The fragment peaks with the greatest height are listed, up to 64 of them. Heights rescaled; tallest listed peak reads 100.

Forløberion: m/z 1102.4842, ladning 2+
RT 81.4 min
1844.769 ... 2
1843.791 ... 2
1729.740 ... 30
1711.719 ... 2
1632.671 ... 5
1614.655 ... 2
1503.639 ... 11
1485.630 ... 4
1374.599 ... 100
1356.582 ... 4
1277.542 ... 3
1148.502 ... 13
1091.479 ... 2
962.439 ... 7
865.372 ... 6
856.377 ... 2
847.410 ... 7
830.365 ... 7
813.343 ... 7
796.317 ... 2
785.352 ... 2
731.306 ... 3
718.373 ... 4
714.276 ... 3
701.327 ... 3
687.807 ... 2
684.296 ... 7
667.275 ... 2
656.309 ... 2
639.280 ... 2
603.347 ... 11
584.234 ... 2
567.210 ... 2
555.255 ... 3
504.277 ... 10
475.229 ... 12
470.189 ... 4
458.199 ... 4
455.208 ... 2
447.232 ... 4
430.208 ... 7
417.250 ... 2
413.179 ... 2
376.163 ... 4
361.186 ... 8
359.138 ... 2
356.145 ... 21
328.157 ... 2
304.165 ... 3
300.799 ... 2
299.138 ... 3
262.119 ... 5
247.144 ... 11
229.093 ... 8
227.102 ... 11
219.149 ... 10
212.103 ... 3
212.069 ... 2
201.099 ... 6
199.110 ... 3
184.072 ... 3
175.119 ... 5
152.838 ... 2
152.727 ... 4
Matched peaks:
y1 +R: 175.119
y2 +E: 304.165
y3 +L: 417.250
y4 +S: 504.277
y5 +V: 603.347
y6 +D: 718.373
y7 +E: 847.410
y8 +D: 962.439
y9 +E: 1091.479
y10 +G: 1148.502
y11 +E: 1277.542
y11²⁺: 639.280
y12 +P: 1374.599
y12²⁺: 687.807
y13 +E: 1503.639
y14 +E: 1632.671
y15 +P: 1729.740
y15²⁺: 865.372
y16 +N: 1843.791
b2 +VF: 247.144
b3 +N: 361.186
b4 +N: 475.229
b6 +PE: 701.327
b7 +E: 830.365
y12-H2O: 1356.582
y13-H2O: 1485.630
y14-H2O: 1614.655
y15-H2O: 1711.719
y15-H2O²⁺: 856.377
b4-NH3: 458.199
b5-NH3: 555.255
b6-NH3: 684.296
b7-NH3: 813.343
a2: 219.149
a4: 447.232
internal-NN-CO: 201.099
internal-NP: 212.103
internal-PE: 227.102
internal-NN: 229.093
internal-FN: 262.119
internal-PEE: 356.145
internal-FNN: 376.163
internal-NPEE: 470.189
Putative IDs:
  VFNNPEEPEGEDEDVSLER, confident, 99%
Chemical formula: C92H138N24O39 | Calculated monoisotopic mass: 2202.9553 Da | Cleavages seen: 17 of 18 | Neutral mass: 2202.954 Da | Order taken from the database: V1-F2

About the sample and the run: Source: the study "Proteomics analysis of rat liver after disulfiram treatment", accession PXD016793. The biological material was derived from Rattus norvegicus. Sample conditions: strain: Sprague-Dawley; material: liver; treatment: none (standard diet alone); dose: 0 mg/kg body weight; medium: standard diet; time: 12 weeks. Digestion protease: trypsin. Instrument and fragmentation method: Q Exactive, HCD.